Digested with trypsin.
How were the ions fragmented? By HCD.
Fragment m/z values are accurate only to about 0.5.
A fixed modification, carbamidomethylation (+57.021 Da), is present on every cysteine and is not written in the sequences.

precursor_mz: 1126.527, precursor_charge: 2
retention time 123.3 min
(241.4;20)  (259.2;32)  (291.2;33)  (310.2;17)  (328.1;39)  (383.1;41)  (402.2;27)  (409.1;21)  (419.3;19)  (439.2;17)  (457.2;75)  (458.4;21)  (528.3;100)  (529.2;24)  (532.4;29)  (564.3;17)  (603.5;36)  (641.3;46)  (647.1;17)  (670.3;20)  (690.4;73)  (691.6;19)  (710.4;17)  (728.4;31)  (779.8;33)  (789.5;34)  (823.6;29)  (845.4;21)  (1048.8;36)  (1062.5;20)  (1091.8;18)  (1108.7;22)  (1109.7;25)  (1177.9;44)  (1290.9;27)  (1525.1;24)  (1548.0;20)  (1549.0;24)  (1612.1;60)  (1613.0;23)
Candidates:
1. [Gln->pyro-Glu]-QSEEAISSM[Oxidation]LECVVSALQSGK (firm)
Modifications: cyclisation to pyroglutamate on the N-terminus and oxidation on M9; Formula: C92H154N24O37S2; Monoisotopic mass: 2251.0348 Da; Explained intensity: 68%; Bond coverage: 14 of 20; Neutral mass: 2251.039 Da
Explained peaks: 291.2 -> y3+, 310.2 -> b3-H2O+, 328.1 -> b3+, 402.2 -> y4-NH3+, 419.3 -> y4+, 439.2 -> b4-H2O+, 457.2 -> b4+, 458.4 -> b4+ 13C, 528.3 -> b5+, 529.2 -> b5+ 13C, 532.4 -> y5+, 603.5 -> y6+, 641.3 -> b6+, 690.4 -> y7+, 710.4 -> b7-H2O+, 728.4 -> b7+, 789.5 -> y8+, 1048.8 -> y10+, 1177.9 -> y11+, 1290.9 -> y12+, 1525.1 -> y14+, 1612.1 -> y15+, 1613.0 -> y15+ 13C